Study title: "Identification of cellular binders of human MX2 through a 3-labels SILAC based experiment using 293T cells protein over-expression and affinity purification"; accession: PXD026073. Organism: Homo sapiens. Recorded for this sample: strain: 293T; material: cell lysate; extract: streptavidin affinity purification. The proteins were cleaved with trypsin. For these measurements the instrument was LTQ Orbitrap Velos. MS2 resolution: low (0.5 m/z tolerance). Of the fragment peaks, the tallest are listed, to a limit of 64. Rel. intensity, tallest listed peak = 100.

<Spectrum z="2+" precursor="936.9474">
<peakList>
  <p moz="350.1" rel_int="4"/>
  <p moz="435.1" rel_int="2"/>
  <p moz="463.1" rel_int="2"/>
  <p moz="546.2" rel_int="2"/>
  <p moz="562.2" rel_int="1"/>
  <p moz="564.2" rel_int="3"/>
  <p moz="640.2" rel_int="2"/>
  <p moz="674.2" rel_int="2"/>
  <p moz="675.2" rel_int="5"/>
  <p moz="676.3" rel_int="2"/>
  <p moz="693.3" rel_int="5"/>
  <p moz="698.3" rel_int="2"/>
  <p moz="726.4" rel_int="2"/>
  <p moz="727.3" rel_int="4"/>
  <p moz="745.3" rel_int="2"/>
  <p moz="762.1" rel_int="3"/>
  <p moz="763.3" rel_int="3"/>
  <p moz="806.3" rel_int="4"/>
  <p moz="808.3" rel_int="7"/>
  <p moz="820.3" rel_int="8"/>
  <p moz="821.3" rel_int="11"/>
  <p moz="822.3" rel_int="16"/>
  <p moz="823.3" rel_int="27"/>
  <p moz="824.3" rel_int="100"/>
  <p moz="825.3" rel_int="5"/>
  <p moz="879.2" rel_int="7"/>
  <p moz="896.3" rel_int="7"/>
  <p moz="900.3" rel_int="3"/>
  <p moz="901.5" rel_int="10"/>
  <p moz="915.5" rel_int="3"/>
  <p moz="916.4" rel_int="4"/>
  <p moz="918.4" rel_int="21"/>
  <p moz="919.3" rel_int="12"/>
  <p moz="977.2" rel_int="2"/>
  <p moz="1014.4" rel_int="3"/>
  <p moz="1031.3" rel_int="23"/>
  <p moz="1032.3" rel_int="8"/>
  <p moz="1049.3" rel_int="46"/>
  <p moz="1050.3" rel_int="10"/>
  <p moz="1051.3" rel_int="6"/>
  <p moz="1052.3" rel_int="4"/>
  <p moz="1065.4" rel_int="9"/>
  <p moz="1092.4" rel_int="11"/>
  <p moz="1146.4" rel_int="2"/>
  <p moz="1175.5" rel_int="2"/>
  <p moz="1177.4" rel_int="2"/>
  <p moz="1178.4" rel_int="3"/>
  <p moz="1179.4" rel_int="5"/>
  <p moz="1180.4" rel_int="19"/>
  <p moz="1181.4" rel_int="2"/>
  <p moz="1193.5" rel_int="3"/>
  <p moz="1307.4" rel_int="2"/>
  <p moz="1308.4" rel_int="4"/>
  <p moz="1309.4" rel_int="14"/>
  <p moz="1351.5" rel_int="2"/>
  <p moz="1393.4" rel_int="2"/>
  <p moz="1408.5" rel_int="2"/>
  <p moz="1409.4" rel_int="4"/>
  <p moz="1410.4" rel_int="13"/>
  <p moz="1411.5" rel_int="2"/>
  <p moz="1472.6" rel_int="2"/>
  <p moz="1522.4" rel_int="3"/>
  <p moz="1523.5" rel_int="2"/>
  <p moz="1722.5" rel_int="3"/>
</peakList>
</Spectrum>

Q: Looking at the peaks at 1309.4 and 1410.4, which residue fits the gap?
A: The gap is 101.0, which matches threonine (T), residue mass 101.0.

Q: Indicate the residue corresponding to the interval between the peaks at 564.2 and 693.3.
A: Delta = 129.1; match: glutamate (E) (residue mass 129.0).

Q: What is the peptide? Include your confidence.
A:
1) YADLTEDQLPSC[+57.0215]ESLK[+4.0251] [high]

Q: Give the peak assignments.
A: y7 824.3, b9 1049.3, b9-H2O 1031.3, b8-H2O 918.4, y10 1180.4, y11 1309.4, y12 1410.4, b8-H2O M+1 919.3, b9 M+1 1050.3, y9 1065.4, b7 808.3, b6-H2O 675.2, y7 M+1 825.3, b6 693.3, y6 727.3, y7-H2O 806.3, b3 350.1, b13 1522.4, b15 1722.5, y13^2 762.1, b5 564.2, b5-H2O 546.2, y5 640.2, y10 M+1 1181.4, y12 M+1 1411.5, b10 1146.4, b6-H2O M+1 676.3